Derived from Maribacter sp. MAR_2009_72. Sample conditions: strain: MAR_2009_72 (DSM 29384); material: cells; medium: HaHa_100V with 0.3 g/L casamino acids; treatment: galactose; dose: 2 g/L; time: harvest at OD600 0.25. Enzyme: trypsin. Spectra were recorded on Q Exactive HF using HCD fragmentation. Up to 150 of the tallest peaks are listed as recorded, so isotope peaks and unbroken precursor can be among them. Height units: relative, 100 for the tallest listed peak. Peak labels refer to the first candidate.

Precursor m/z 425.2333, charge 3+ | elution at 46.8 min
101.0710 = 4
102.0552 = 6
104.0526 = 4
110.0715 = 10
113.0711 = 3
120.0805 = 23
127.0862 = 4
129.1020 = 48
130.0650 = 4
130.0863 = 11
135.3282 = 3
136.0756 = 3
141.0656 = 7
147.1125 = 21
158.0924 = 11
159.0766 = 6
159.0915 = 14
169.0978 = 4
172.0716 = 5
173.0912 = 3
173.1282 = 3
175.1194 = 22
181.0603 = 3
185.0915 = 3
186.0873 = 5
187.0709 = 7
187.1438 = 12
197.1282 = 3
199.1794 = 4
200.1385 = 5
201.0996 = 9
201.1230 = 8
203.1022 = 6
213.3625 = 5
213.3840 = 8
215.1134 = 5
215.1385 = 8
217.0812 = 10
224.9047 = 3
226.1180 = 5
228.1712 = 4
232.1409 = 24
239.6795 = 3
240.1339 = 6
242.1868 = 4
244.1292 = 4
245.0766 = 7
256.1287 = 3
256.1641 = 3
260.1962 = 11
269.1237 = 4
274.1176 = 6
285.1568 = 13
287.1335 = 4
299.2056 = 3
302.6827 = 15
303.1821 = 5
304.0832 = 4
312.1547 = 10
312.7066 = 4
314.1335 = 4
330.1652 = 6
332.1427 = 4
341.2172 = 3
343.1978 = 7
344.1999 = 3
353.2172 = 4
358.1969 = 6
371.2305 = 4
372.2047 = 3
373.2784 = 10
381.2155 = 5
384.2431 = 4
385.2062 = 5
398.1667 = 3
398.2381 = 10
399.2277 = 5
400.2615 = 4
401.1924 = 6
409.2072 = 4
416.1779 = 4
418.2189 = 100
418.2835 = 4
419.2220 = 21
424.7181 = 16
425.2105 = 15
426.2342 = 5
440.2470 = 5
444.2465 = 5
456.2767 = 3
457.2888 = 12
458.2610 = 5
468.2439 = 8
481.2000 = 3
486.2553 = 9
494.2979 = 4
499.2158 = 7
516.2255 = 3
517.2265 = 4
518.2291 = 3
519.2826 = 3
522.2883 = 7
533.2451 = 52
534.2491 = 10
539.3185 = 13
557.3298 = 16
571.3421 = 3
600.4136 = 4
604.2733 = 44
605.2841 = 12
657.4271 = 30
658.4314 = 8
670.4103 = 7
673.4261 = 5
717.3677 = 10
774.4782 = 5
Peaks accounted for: y1+ +R = 175.1194, y2+ +G = 232.1409, y3+ +W = 418.2189, y4+ +D = 533.2451, y6+ +LA = 717.3677, b2+ +VK = 228.1712, b3+ +D = 343.1978, b4+ +I = 456.2767, b5+ +T = 557.3298, b6+ +L = 670.4103, b7++ +A = 371.2305, y1-NH3+ = 158.0924, y2-NH3+ = 215.1134, y3-NH3+ = 401.1924, y3-NH3++ = 201.0996, y4-NH3+ = 516.2255, b5-H2O+ = 539.3185, int DIT-H2O = 312.1547, int DIT = 330.1652, int KDIT = 458.2610, immonium W = 159.0915, b3+ 13C = 344.1999, y3+ 13C = 419.2220, y4+ 13C = 534.2491
Potential peptides:
1. VKDITLADWGR: 98%
Chemical formula: C57H92N16O17
Precursor mass error: -3.6 ppm
Explained intensity: 35%
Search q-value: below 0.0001
Neutral mass: 1272.678 Da